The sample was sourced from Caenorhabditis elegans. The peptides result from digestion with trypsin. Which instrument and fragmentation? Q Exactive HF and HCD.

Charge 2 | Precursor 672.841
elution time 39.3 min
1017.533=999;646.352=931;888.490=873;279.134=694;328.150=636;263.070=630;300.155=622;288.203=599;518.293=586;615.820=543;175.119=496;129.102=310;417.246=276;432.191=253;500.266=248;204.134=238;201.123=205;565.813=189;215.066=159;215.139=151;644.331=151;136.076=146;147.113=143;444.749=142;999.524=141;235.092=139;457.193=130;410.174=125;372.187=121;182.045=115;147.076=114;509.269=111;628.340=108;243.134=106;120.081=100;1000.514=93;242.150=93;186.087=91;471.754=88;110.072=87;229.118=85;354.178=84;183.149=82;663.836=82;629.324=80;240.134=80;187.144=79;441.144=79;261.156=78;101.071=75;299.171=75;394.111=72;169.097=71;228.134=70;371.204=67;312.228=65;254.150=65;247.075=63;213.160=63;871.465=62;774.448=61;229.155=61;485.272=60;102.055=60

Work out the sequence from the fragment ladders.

With a charge of 2+, the precursor at m/z 672.841 amounts to 1343.667 Da as a neutral molecule.

y series | from C-terminus | start H2O + H+ (19.018):
y1 175.119: +156.101 = R
y2 288.203: +113.084 = L/I
y3 417.246: +129.043 = E
y4 518.293: +101.047 = T
y5 646.352: +128.059 = Q
y 888.490: +242.138 = a gap (could be E + L/I, or K + N, in either order)
y 1017.533: +129.043 = E
Gap from the last y ion to MH+: 327.14 = a gap (could be C(+125.05) + V, in either order)

The b series is read from the N-terminus and starts from a proton (1.007):
b 215.066: +214.059 = an unread stretch
b 328.150: +113.084 = L/I
b 457.193: +129.043 = E

Together the steps give {214.059}LE{242.138}QTELR, with each open stretch written as its mass. L = Leu or Ile.

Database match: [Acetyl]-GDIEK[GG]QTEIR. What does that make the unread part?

- [Acetyl]-GD: calculated 214.059, observed 214.059
- K[GG]: calculated 242.138, observed 242.138
Peptide mass: 1343.668 Da (calculated).

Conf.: 99%
Fragment assignments: 175.119 is y1 +R; 288.203 is y2 +I; 417.246 is y3 +E; 518.293 is y4 +T; 646.352 is y5 +Q; 888.490 is y6 +K[GG]; 444.749 is y6 2+; 1017.533 is y7 +E; 509.269 is y7 2+; 565.813 is y8 2+ +I; 215.066 is b2 +[Acetyl]-GD; 328.150 is b3 +I; 457.193 is b4 +E; 628.340 is y5-H2O; 629.324 is y5-NH3; 871.465 is y6-NH3; 999.524 is y7-H2O; 1000.514 is y7-NH3; 500.266 is y7-H2O 2+; 300.155 is a3; 663.836 is prec-H2O 2+; 201.123 is int(DI-CO); 215.139 is int(IE-CO); 229.118 is int(DI); 243.134 is int(IE); 354.178 is int(EK[GG]-H2O); 371.204 is int(K[GG]Q); 372.187 is int(EK[GG]); 485.272 is int(IEK[GG]); 101.071 is immonium Q; 102.055 is immonium E